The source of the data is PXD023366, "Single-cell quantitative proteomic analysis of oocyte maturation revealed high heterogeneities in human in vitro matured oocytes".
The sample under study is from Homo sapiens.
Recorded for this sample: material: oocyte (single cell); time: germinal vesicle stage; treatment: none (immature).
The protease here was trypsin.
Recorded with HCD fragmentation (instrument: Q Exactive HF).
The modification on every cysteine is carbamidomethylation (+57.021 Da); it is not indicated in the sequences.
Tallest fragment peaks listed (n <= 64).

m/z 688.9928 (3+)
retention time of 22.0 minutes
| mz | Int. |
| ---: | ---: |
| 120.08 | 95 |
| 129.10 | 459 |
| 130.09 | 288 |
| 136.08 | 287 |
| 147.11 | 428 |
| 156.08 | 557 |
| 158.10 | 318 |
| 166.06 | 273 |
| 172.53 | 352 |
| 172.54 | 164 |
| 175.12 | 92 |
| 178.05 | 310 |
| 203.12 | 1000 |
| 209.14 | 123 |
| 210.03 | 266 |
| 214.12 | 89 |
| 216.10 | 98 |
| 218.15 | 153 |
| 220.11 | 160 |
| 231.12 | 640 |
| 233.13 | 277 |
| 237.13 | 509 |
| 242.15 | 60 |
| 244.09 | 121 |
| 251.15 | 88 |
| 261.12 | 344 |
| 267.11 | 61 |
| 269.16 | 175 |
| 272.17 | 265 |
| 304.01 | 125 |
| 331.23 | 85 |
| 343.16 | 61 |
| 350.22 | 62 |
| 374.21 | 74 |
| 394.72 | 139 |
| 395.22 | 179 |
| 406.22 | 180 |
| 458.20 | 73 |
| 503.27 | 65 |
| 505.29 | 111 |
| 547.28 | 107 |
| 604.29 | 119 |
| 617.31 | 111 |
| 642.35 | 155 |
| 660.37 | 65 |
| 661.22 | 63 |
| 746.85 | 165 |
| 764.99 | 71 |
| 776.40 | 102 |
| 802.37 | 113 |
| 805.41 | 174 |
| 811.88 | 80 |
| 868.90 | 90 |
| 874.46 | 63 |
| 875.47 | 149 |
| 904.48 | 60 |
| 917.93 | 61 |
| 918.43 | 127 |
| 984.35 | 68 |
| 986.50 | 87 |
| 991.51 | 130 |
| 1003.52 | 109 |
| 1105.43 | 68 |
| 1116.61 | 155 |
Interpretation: MVVNEGSDGGQSVYHVHLH
Conf.: 99%
Modifications: none
Chemical formula: C88H133N27O29S
Calculated mass: 2063.9483 Da
Bond coverage: 11 of 18
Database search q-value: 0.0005
Protein match: Adenosine 5'-monophosphoramidase HINT1 (HINT1, P49773)
Protein's organism: Homo sapiens
Measured neutral mass: 2063.957 Da
Fragment annotation: 136.08 = Imm-Y | 156.08 = y1 | 203.12 = a2 | 231.12 = b2 | 251.15 = y2-H2O | 269.16 = y2 | 343.16 = internal VNE | 350.22 = internal VHL | 406.22 = y3 | 505.29 = y4 | 617.31 = y11++ | 642.35 = y5 | 746.85 = y14++ | 802.37 = y15-H2O++ | 805.41 = y6 | 904.48 = y7 | 917.93 = y17++ | 918.43 = y17++ isotope | 991.51 = y8